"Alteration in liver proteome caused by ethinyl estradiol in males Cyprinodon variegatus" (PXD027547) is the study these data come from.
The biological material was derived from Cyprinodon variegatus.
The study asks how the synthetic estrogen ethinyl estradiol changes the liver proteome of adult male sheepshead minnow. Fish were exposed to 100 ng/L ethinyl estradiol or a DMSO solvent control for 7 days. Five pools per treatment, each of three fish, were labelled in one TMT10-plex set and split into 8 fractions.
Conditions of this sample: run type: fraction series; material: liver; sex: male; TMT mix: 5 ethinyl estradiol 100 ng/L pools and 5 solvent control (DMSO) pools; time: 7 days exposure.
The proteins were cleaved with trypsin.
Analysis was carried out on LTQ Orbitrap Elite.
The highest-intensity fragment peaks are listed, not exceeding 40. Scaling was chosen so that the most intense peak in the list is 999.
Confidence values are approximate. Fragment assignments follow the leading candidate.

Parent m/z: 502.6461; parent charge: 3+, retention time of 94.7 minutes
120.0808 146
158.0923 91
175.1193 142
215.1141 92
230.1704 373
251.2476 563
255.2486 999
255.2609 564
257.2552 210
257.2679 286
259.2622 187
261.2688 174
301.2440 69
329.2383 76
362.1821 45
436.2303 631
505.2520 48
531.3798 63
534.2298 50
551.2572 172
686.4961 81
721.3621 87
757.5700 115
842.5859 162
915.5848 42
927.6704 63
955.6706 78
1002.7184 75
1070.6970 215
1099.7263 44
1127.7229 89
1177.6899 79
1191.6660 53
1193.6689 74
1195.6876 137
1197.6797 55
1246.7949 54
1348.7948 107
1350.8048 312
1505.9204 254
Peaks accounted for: y1 +R (175.1193), y4 +GFG (436.2303), y5 +N(deam) (551.2572), y7 +GI (721.3621), y9 +K(tmt)V (1177.6899), b1 +(tmt)-V (329.2383), b2 +K(tmt) (686.4961), b4 +VG (842.5859), b5 +I (955.6706), b6 +N(deam) (1070.6970), b7 +G (1127.7229), y1-NH3 (158.0923), y2-NH3 (215.1141), y3-NH3 (362.1821), y5-NH3 (534.2298), a1 (301.2440), a3 (757.5700), a5 (927.6704), a7 (1099.7263), parent (1505.9204), imm F (120.0808), whole tag (230.1704)
Best candidate: (tmt)-VK(tmt)VGIN(deam)GFGR (confidence 99%)
Modified residues: a TMT 6/10/11-plex tag on the N-terminus, a TMT 6/10/11-plex tag on K2 and deamidation on N6; Error: +2.2 ppm; Matched intensity: 44%; Backbone bonds with an ion: 8 of 9; Precursor neutral mass: 1504.916 Da